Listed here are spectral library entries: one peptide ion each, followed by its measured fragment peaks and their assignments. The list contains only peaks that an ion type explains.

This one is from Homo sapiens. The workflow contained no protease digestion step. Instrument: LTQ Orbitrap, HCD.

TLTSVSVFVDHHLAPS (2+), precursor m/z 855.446
110.071 (46) = immonium H
120.080 (40) = immonium F
169.096 (11) = internal-AP
171.075 (9) = internal-TS-H2O
187.107 (9) = internal-SV
187.143 (100) = a2
189.086 (10) = internal-TS
203.102 (66) = y2
215.138 (66) = b2
251.149 (13) = internal-HL
274.139 (13) = y3
316.185 (16) = b3
322.185 (9) = internal-HLA
385.206 (23) = b4-H2O
459.244 (9) = internal-HHLA
484.274 (11) = b5-H2O
524.280 (11) = y5
571.304 (8) = b6-H2O
661.339 (15) = y6
1022.503 (18) = y9
1121.566 (18) = y10
1186.609 (9) = b11
1208.599 (21) = y11
1323.661 (9) = b12
1436.742 (11) = b13
1507.786 (11) = b14
Probability: 0.99

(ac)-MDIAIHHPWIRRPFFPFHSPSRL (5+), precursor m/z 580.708
110.071 (100) = immonium H
120.080 (18) = immonium F
146.063 (52) = a1
174.058 (43) = b1
201.123 (82) = internal-DI-CO
229.117 (24) = internal-DI
236.646 (9) = y4^2
275.124 (14) = internal-HH
289.084 (25) = b2
300.154 (20) = internal-DIA
322.186 (12) = internal-AIH
348.691 (10) = y6^2
402.168 (13) = b3
472.286 (77) = y4
473.206 (10) = b4
559.318 (61) = y5
678.365 (11) = y6-H2O
680.706 (27) = y16^3
696.377 (17) = y6
726.391 (35) = y17^3
726.726 (51) = y17^3+i
772.078 (44) = y18^3
772.412 (70) = y18^3+i
809.774 (13) = y19^3
810.107 (29) = y19^3+i
1012.043 (14) = y16-NH3^2
Probability: 0.99